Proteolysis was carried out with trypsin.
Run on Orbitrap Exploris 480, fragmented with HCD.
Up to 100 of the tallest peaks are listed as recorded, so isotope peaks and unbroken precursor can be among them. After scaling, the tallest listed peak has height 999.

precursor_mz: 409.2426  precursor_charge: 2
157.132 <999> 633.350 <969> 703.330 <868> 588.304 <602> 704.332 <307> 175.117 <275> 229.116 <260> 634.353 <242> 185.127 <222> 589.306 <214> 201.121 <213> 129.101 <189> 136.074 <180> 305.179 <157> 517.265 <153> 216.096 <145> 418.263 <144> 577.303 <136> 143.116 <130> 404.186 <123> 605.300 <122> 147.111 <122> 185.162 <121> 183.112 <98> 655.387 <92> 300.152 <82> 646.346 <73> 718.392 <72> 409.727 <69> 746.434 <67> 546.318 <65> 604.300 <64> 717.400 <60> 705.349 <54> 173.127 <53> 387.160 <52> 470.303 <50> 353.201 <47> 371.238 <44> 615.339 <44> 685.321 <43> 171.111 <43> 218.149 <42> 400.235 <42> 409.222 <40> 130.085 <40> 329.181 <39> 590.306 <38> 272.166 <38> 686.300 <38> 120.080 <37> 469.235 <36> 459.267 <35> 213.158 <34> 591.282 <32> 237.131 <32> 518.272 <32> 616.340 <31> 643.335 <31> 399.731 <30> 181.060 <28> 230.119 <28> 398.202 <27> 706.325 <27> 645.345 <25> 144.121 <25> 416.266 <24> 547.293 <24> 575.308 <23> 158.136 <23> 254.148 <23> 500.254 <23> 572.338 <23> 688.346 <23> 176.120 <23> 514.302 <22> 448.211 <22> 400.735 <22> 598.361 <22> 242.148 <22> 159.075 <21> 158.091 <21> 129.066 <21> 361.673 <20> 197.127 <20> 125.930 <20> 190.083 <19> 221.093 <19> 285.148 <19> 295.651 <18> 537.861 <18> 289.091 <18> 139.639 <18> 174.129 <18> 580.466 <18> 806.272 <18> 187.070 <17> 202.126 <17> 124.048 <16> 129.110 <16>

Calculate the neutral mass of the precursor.
It comes to 816.471 Da, via (m/z − 1.00728) × 2.

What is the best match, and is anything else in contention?
#1 ALSQLSAK (0.99)

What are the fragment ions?
129.101 [y1-H2O], 130.085 [y1-NH3], 147.111 [y1], 157.132 [a2], 158.136 [a2 iso1], 185.127 [b2], 201.121 [y2-NH3], 202.126 [y2-NH3 iso1], 218.149 [y2], 254.148 [b3-H2O], 305.179 [y3], 329.181 [LSQ internal], 400.235 [parent-H2O++], 400.735 [parent-H2O++ iso1], 418.263 [y4], 546.318 [y5], 615.339 [y6-H2O], 616.340 [y6-H2O iso1], 633.350 [y6], 634.353 [y6 iso1], 746.434 [y7]

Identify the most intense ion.
What appears at m/z 157.132 is a2, namely the first 2 residues (AL), charge 1+, minus CO.